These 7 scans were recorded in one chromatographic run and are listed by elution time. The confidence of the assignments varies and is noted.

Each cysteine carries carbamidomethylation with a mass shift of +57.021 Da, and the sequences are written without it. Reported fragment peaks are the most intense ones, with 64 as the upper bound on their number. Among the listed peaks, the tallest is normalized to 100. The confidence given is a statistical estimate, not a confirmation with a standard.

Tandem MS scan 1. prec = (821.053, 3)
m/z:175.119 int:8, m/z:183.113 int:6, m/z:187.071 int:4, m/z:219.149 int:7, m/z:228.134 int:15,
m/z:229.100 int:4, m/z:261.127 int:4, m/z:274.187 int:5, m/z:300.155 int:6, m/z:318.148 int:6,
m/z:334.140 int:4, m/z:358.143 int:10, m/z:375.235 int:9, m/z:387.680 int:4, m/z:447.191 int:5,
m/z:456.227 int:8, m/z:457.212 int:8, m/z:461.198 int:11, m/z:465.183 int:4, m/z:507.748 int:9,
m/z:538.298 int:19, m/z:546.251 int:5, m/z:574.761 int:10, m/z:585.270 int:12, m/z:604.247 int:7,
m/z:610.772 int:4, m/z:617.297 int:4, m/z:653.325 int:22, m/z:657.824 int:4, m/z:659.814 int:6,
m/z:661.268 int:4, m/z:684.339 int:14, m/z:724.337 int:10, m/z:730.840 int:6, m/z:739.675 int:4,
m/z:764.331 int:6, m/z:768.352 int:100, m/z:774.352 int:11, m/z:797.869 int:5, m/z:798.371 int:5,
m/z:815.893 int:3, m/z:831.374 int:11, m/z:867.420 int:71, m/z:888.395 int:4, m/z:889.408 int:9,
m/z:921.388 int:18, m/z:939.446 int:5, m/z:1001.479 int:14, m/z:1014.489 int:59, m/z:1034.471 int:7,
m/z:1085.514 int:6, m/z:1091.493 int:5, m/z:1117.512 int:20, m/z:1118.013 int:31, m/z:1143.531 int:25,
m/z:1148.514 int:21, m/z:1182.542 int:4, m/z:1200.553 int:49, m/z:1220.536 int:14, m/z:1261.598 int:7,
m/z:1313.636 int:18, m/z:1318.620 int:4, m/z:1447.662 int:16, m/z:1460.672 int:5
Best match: AGVPMEVM(+15.99)GLM(+15.99)LGEFVDDYTVR (confidence 0.99)
Marked peaks: 175.119 (y1), 187.071 (internal-GE), 228.134 (b3), 229.100 (internal-PM), 261.127 (internal-LM(+15.99)), 274.187 (y2), 300.155 (internal-LGE), 318.148 (internal-M(+15.99)GL), 334.140 (internal-GEF), 358.143 (internal-PME), 375.235 (y3), 447.191 (internal-M(+15.99)LGE), 456.227 (b5), 457.212 (internal-VPME), 465.183 (internal-M(+15.99)GLM(+15.99)), 507.748 (y8(2+)), 538.298 (y4), 585.270 (b6), 604.247 (internal-PMEVM(+15.99)), 653.325 (y5), 661.268 (internal-PMEVM(+15.99)G), 684.339 (b7), 730.840 (y12(2+)), 768.352 (y6), 815.893 (y14(2+)), 831.374 (b8), 867.420 (y7), 888.395 (b9), 889.408 (y15(2+)), 1001.479 (b10), 1014.489 (y8), 1085.514 (y19-64(2+)), 1117.512 (y19(2+)), 1118.013 (y19(2+) iso1), 1143.531 (y9), 1148.514 (b11), 1182.542 (y10-18), 1200.553 (y10), 1261.598 (b12), 1313.636 (y11), 1318.620 (b13), 1447.662 (b14), 1460.672 (y12)

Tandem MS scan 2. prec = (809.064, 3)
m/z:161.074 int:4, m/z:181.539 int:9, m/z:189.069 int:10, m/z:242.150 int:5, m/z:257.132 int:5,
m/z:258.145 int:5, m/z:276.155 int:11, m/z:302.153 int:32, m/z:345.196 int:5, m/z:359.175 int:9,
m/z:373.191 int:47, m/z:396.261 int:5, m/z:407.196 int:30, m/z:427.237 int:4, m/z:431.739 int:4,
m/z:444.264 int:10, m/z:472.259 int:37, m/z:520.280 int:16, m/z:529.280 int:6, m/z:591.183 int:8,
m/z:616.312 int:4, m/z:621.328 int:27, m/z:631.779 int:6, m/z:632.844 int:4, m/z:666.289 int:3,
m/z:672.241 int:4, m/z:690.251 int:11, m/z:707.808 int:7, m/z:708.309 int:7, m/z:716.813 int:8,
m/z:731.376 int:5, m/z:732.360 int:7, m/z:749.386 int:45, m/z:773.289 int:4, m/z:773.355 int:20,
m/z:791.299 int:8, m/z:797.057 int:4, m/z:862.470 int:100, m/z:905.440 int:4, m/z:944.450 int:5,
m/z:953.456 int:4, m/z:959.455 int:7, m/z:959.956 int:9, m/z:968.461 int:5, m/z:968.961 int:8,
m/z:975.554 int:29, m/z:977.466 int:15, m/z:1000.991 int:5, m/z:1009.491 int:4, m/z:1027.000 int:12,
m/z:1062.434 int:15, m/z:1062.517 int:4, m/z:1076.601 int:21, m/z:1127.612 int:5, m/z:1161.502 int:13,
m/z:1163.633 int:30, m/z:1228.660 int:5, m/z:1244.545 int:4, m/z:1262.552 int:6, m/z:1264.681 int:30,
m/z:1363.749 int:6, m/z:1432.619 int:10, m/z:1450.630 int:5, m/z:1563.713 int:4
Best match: TKWDHFGSNFETLSVWITEK (confidence 0.90)
Marked peaks: 258.145 (y2-18), 276.155 (y2), 373.191 (internal-SVW), 431.739 (y7(2+)), 666.289 (b11-18(2+)), 716.813 (b12-18(2+)), 773.355 (b13-18(2+)), 862.470 (y7), 959.455 (b8), 959.956 (b16-17(2+)), 968.461 (b16(2+)), 968.961 (b16(2+) iso1), 975.554 (y8), 1076.601 (y9), 1432.619 (b12-18), 1450.630 (b12), 1563.713 (b13)

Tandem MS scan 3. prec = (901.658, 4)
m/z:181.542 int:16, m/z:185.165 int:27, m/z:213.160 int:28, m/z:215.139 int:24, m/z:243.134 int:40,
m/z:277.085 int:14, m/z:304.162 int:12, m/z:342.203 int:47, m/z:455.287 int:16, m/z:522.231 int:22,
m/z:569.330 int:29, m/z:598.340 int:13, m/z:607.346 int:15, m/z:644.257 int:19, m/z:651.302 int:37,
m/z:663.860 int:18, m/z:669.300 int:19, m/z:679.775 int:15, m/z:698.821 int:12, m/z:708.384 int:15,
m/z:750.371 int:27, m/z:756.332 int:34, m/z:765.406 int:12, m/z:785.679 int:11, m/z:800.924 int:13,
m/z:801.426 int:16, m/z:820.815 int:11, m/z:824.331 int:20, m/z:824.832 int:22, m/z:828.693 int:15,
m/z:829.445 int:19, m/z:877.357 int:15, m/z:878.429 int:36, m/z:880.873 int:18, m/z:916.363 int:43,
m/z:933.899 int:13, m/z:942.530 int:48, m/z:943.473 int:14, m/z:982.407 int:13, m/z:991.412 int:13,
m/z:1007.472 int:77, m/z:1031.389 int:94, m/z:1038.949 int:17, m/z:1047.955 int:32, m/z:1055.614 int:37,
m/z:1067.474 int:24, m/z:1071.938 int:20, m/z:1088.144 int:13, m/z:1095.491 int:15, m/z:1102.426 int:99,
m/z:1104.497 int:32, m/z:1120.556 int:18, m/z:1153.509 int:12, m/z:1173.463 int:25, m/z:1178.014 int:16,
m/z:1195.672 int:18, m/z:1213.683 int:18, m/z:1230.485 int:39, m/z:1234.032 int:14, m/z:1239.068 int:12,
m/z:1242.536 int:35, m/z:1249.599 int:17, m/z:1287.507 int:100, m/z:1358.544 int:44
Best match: EIVPYNMAHNAEHEACDLLM(+15.99)EIEQVDM(+15.99)LEK (confidence 0.90)
Marked peaks: 215.139 (a2), 243.134 (b2), 342.203 (b3), 651.302 (y5), 698.821 (y11(2+)), 750.371 (y6), 785.679 (b20(3+)), 828.693 (b21(3+)), 878.429 (y7), 933.899 (b16(2+)), 943.473 (y8-64), 982.407 (b17-18(2+)), 991.412 (b17(2+)), 1007.472 (y8), 1038.949 (b18-18(2+)), 1047.955 (b18(2+)), 1088.144 (y27(3+)), 1095.491 (b19-18(2+)), 1104.497 (b19(2+)), 1120.556 (y9), 1178.014 (b20(2+)), 1234.032 (b21-17(2+)), 1242.536 (b21(2+)), 1249.599 (y10)

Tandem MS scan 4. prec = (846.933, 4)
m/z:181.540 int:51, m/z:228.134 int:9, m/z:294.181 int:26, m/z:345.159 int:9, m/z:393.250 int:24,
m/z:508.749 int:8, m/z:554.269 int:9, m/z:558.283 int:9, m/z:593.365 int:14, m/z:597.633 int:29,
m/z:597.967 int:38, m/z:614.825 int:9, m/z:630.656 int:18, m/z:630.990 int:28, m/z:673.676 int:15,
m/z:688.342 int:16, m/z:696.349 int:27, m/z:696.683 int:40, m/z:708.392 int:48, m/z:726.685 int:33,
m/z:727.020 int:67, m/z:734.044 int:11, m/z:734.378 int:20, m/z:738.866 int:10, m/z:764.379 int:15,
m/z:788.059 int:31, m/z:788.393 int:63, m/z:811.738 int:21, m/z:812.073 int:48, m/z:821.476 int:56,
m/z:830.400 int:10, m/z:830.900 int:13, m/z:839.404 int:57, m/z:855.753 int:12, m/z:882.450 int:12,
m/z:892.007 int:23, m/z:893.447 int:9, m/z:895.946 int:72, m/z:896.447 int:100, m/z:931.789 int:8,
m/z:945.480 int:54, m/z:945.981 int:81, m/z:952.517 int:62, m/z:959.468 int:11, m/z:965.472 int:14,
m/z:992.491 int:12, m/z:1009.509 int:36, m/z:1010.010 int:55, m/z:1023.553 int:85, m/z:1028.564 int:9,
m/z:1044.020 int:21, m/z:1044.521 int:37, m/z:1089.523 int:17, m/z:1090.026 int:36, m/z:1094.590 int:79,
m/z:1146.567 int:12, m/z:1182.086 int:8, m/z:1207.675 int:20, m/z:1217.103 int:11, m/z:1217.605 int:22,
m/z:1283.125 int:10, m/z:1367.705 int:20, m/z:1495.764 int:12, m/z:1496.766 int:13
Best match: RHLEEHVDVLM(+15.99)TSNIVQCLAAMLDTVVFK (confidence 0.99)
Marked peaks: 228.134 (internal-NI), 294.181 (y2), 345.159 (internal-CLA), 393.250 (y3), 508.749 (b8(2+)), 558.283 (b9(2+)), 593.365 (y5), 597.633 (b15(3+)), 597.967 (b15(3+) iso1), 614.825 (b10(2+)), 630.656 (b16(3+)), 630.990 (b16(3+) iso1), 688.342 (b11(2+)), 708.392 (y6), 726.685 (b18(3+)), 727.020 (b18(3+) iso1), 738.866 (b12(2+)), 764.379 (b19(3+)), 788.059 (b20(3+)), 788.393 (b20(3+) iso1), 811.738 (b21(3+)), 812.073 (b21(3+) iso1), 821.476 (y7), 830.400 (b14-18(2+)), 830.900 (b14-18(2+) iso1), 839.404 (b14(2+)), 895.946 (b15(2+)), 896.447 (b15(2+) iso1), 945.480 (b16(2+)), 945.981 (b16(2+) iso1), 952.517 (y8), 1009.509 (b17(2+)), 1010.010 (b17(2+) iso1), 1023.553 (y9), 1089.523 (b18(2+)), 1090.026 (b18(2+) iso1), 1094.590 (y10), 1207.675 (y11), 1217.103 (b21(2+)), 1217.605 (b21(2+) iso1), 1367.705 (y12), 1495.764 (y13), 1496.766 (y13 iso1)

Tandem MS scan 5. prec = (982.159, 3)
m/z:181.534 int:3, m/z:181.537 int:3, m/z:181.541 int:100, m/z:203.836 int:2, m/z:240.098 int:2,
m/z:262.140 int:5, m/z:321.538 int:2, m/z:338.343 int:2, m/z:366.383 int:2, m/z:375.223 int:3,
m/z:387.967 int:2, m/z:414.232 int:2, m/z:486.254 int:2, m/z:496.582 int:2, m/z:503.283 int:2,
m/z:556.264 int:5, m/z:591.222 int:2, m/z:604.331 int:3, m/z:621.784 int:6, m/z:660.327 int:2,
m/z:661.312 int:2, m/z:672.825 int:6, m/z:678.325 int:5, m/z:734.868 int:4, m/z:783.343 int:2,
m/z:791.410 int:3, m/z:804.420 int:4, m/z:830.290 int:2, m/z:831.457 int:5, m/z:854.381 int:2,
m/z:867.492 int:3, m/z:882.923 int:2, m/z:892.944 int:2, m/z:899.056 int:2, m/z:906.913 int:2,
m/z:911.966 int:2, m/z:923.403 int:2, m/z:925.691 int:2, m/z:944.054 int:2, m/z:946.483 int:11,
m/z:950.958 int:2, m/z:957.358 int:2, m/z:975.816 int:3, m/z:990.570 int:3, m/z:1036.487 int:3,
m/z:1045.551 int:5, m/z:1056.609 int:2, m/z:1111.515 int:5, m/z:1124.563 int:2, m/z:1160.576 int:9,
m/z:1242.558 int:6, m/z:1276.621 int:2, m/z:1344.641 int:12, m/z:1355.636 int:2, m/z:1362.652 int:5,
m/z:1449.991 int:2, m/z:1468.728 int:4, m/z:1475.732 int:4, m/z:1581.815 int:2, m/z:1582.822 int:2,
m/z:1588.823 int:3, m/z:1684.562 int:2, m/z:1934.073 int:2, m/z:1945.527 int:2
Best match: no peptide assigned

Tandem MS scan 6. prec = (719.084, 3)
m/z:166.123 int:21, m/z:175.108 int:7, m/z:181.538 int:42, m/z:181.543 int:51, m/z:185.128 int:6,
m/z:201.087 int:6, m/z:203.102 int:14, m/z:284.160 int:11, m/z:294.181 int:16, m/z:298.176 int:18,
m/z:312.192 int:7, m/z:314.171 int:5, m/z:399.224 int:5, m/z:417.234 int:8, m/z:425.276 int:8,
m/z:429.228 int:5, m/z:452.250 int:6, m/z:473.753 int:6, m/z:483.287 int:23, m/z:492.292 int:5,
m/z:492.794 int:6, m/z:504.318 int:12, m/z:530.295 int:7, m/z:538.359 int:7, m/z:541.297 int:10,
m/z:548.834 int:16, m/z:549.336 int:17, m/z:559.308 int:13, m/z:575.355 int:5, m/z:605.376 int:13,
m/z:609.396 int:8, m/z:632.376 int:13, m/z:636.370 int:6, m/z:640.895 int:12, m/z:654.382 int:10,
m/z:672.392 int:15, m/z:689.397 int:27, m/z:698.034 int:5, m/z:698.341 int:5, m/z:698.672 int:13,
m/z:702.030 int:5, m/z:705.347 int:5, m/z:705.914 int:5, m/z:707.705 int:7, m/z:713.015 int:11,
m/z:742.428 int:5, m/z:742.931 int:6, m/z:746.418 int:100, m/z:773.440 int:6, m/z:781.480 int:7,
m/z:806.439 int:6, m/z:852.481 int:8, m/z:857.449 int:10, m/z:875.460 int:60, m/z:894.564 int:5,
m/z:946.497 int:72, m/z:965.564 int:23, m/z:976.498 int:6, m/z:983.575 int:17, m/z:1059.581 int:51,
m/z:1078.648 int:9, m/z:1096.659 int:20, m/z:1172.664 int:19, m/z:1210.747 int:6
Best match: none found

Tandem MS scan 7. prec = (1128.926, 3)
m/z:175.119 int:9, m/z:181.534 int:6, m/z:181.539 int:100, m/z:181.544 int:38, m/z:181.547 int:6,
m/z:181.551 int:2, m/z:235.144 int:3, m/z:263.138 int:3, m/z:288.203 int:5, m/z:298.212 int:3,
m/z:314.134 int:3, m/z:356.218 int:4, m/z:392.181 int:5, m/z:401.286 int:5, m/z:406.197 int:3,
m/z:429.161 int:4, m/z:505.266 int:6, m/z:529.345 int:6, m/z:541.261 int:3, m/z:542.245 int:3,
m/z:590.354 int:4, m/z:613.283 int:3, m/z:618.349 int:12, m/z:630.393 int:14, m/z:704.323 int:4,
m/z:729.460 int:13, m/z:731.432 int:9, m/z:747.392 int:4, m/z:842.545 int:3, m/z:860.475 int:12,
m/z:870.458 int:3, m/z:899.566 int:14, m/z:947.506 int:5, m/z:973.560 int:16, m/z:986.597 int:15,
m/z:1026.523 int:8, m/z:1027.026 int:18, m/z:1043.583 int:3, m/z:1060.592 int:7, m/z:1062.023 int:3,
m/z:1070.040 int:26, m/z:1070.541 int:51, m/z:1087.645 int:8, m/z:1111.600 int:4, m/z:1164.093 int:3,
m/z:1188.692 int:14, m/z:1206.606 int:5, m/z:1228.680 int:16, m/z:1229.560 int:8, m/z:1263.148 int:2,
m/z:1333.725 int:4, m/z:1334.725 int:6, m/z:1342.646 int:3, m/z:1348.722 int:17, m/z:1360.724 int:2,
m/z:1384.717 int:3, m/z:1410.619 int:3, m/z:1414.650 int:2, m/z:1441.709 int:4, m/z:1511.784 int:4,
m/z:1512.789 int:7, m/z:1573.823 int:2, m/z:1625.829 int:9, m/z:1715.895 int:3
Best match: VYELIIEISSVSPESLNYCTTSGLVTQLLR (confidence 0.99)
Marked peaks: 175.119 (y1), 235.144 (a2), 263.138 (b2), 288.203 (y2), 314.134 (internal-SPE), 356.218 (internal-ELI), 392.181 (b3), 401.286 (y3), 406.197 (internal-YEL), 505.266 (b4), 529.345 (y4), 541.261 (internal-PESLN), 590.354 (a5), 618.349 (b5), 630.393 (y5), 704.323 (internal-PESLNY), 729.460 (y6), 731.432 (b6), 747.392 (y13-18(2+)), 842.545 (y7), 860.475 (b7), 899.566 (y8), 973.560 (b8), 986.597 (y9), 1026.523 (y18(2+)), 1027.026 (y18(2+) iso1), 1060.592 (b9), 1070.040 (y19(2+)), 1070.541 (y19(2+) iso1), 1087.645 (y10), 1188.692 (y11), 1206.606 (y22(2+)), 1228.680 (b11-18), 1263.148 (y23(2+)), 1333.725 (b12), 1334.725 (b12 iso1), 1348.722 (y12), 1511.784 (y13), 1512.789 (y13 iso1), 1625.829 (y14)

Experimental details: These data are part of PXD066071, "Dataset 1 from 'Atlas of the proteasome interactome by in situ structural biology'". Sample: Homo sapiens. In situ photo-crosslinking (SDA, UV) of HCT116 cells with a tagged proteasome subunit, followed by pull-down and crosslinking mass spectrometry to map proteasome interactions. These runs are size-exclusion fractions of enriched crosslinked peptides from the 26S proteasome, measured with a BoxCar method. The sample: treatment: in situ SDA crosslinking with UV; fraction: SEC fraction 5. The digesting enzyme was trypsin. Instrument of acquisition: Orbitrap Eclipse.